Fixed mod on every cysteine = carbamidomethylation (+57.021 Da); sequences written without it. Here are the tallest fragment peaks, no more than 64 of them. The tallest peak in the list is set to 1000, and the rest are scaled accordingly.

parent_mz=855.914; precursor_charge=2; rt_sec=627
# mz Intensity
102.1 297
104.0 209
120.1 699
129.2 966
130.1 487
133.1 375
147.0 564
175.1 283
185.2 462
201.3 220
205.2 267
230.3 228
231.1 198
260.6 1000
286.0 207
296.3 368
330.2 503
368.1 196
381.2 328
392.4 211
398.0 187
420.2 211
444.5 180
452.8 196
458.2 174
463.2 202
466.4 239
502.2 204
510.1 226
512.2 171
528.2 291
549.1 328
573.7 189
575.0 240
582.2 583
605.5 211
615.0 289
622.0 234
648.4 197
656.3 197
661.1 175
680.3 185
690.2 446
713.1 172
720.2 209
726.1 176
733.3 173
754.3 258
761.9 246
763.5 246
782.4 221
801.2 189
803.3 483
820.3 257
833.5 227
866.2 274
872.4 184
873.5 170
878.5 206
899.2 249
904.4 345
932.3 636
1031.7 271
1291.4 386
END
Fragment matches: {"imm(M)": 104.0, "imm(F)": 120.1, "y1": 147.0, "a2": 185.2, "y3": 420.2, "y8^2+": 528.2, "y4": 549.1, "b5-NH3": 582.2, "b6": 656.3, "y5": 680.3, "b7": 803.3, "b8": 932.3, "b11": 1291.4}
Best candidate: VIDRDGFEVMECIK
Posterior probability: 99%
Lower-ranked matches: none
Mods: only the fixed ones | Calculated monoisotopic mass: 1709.8117 Da | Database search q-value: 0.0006 | Order not fixed by the main ion series: V1-G6, C12-I13

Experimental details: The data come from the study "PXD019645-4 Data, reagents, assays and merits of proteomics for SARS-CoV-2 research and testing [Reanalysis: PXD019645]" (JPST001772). Enzyme: trypsin. The measurements were made on Orbitrap Fusion Lumos. Expect fragment mass errors of up to 0.5 m/z.